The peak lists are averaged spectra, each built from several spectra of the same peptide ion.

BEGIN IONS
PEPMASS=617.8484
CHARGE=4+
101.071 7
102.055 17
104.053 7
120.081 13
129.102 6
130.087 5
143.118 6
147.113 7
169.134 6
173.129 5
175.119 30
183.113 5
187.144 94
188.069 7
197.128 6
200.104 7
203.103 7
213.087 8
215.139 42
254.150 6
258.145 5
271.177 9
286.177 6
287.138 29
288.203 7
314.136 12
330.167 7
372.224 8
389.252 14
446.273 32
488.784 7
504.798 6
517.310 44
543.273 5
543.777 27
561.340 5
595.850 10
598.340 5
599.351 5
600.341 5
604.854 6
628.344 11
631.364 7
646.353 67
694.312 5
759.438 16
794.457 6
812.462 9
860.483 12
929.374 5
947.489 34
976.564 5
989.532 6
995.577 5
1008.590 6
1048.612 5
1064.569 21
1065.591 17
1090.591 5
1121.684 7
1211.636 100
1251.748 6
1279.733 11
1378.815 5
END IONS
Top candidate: TLAQELRPVISAVTETIEAGTLR
Estimated confidence: 99%
PTMs: none
Chemical formula: C107H186N30O36
Monoisotopic mass: 2467.3646 Da
Matched intensity: 59%
Order not fixed by the main ion series: T1-L2, Q4-E5, L6-R7, P8-V9
Fragment assignments: 101.071 immonium Q, 102.055 immonium E, 175.119 y1, 187.144 a2, 197.128 b2-H2O, 200.104 int AQ, 215.139 b2, 258.145 int SAV, 271.177 y2-NH3, 286.177 b3, 288.203 y2, 330.167 int VTE, 372.224 y3-NH3, 389.252 y3, 446.273 y4, 504.798 b9^2+, 517.310 y5, 543.273 b5, 561.340 b10^2+, 595.850 b11-H2O^2+, 604.854 b11^2+, 628.344 y6-H2O, 631.364 b12-H2O^2+, 646.353 y6, 759.438 y7, 794.457 b7-H2O, 812.462 b7, 860.483 y8, 989.532 y9, 1008.590 b9, 1090.591 y10, 1121.684 b10, 1251.748 a12, 1279.733 b12, 1378.815 b13

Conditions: Organism of origin: Escherichia coli. Precursor fragmentation: HCD.